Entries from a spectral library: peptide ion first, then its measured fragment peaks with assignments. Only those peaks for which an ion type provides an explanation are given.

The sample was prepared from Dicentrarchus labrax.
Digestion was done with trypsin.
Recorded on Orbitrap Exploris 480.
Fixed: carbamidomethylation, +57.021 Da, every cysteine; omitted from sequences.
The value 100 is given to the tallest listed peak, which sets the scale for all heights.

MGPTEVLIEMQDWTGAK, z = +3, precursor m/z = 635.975
> 129.102 (17) <y(1)-H2O>
> 147.113 (26) <y(1)>
> 159.092 (25) <imm W>
> 215.139 (11) <internal IE-CO>
> 218.149 (11) <y(2)>
> 243.134 (23) <internal IE>
> 260.106 (19) <internal MQ>
> 275.171 (51) <y(3)>
> 328.150 (16) <internal PTE>
> 375.133 (11) <internal MQD>
> 376.219 (61) <y(4)>
> 385.171 (15) <internal GPTE>
> 427.218 (18) <internal PTEV>
> 498.201 (22) <b(5)-H2O>
> 516.211 (25) <b(5)>
> 540.303 (14) <internal PTEVL>
> 562.299 (63) <y(5)>
> 597.274 (19) <b(6)-H2O>
> 615.280 (71) <b(6)>
> 677.324 (100) <y(6)>
> 700.369 (19) <a(7)>
> 710.354 (34) <b(7)-H2O>
> 728.364 (91) <b(7)>
> 787.375 (11) <y(7)-H2O>
> 788.357 (56) <y(7)-NH3>
> 805.384 (88) <y(7)>
> 841.448 (27) <b(8)>
> 936.423 (93) <y(8)>
> 970.495 (15) <b(9)>
> 1047.451 (29) <y(9)-H2O>
> 1065.468 (86) <y(9)>
> 1178.549 (21) <y(10)>
Match confidence: 0.99

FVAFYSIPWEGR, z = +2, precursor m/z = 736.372
> 120.081 (100) <imm F>
> 136.076 (52) <imm Y>
> 143.118 (10) <internal VA-CO>
> 159.092 (9) <imm W>
> 171.113 (6) <internal VA>
> 175.120 (10) <y(1)>
> 191.118 (13) <internal AF-CO>
> 201.123 (6) <internal SI>
> 219.113 (11) <internal AF>
> 219.150 (28) <a(2)>
> 232.140 (7) <y(2)>
> 247.144 (20) <b(2)>
> 318.182 (15) <b(3)>
> 644.316 (31) <y(5)>
> 757.399 (6) <y(6)>
> 844.431 (18) <y(7)>
> 1007.496 (20) <y(8)>
> 1154.563 (12) <y(9)>
> 1225.603 (22) <y(10)>
Match confidence: 0.99

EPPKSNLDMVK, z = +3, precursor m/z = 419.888
> 129.102 (100) <y(1)-H2O>
> 130.086 (36) <y(1)-NH3>
> 147.113 (60) <y(1)>
> 209.092 (53) <b(2)-H2O>
> 246.182 (17) <y(2)>
> 377.222 (24) <y(3)>
> 467.755 (11) <y(8)^2>
> 492.249 (34) <y(4)>
> 507.771 (20) <y(9)-NH3^2>
> 516.282 (40) <y(9)^2>
> 605.330 (9) <y(5)>
> 635.315 (24) <b(6)-H2O>
> 806.408 (31) <y(7)>
> 934.501 (8) <y(8)>
Match confidence: 0.99

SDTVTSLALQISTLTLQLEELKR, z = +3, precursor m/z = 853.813
> 173.128 (28) <internal TV-CO>
> 175.071 (10) <a(2)>
> 175.119 (20) <y(1)>
> 185.129 (13) <internal LA>
> 201.123 (28) <internal TV>
> 203.066 (35) <b(2)>
> 242.150 (23) <internal LQ>
> 272.160 (15) <internal SLA>
> 284.160 (19) <internal TVT-H2O>
> 286.103 (81) <b(3)-H2O>
> 302.171 (15) <internal TVT>
> 304.114 (75) <b(3)>
> 313.188 (21) <internal ALQ>
> 373.207 (17) <internal TSLA>
> 385.172 (31) <b(4)-H2O>
> 403.179 (11) <b(4)>
> 426.271 (13) <internal LALQ>
> 486.218 (12) <b(5)-H2O>
> 545.341 (12) <y(4)>
> 674.383 (15) <y(5)>
> 772.458 (12) <y(13)^2>
> 772.957 (13) <y(13)^2 13C>
> 787.469 (20) <y(6)>
> 827.973 (14) <y(14)-NH3^2>
> 836.485 (18) <y(14)^2>
> 893.029 (23) <y(15)^2>
> 915.525 (34) <y(7)>
> 928.547 (33) <y(16)^2>
> 985.087 (15) <y(17)^2>
> 1028.609 (52) <y(8)>
> 1079.135 (37) <y(19)^2>
> 1129.657 (67) <y(9)>
> 1242.740 (27) <y(10)>
> 1343.791 (34) <y(11)>
> 1430.824 (100) <y(12)>
> 1543.908 (50) <y(13)>
> 1671.966 (24) <y(14)>
Match confidence: 0.99

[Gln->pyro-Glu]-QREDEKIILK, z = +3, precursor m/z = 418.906
> 129.102 (100) <y(1)-H2O>
> 130.086 (58) <y(1)-NH3>
> 147.113 (69) <y(1)>
> 260.197 (27) <y(2)>
> 376.664 (38) <b(6)-NH3^2>
> 385.177 (37) <b(6)^2>
> 413.231 (40) <p-NH3^3>
> 433.206 (25) <b(7)-NH3^2>
> 441.719 (22) <b(7)^2>
> 486.364 (9) <y(4)>
> 641.252 (7) <b(5)>
> 752.323 (14) <b(6)-NH3>
> 769.347 (16) <b(6)>
> 865.402 (18) <b(7)-NH3>
> 882.432 (27) <b(7)>
> 978.490 (6) <b(8)-NH3>
> 995.509 (7) <b(8)>
Match confidence: 0.99

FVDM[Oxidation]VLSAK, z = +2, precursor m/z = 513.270
> 120.081 (100) <imm F>
> 129.102 (30) <y(1)-H2O>
> 130.086 (6) <y(1)-NH3>
> 147.113 (10) <y(1)>
> 200.140 (5) <y(2)-H2O>
> 219.149 (40) <a(2)>
> 247.144 (5) <b(2)>
> 263.069 (4) <internal DM[Oxidation]>
> 305.182 (8) <y(3)>
> 418.268 (5) <y(4)>
> 517.333 (4) <y(5)>
> 664.372 (4) <y(6)>
> 715.399 (22) <y(7)-CH4SO>
> 779.396 (25) <y(7)>
> 814.469 (5) <y(8)-CH4SO>
> 878.464 (5) <y(8)>
Match confidence: 0.99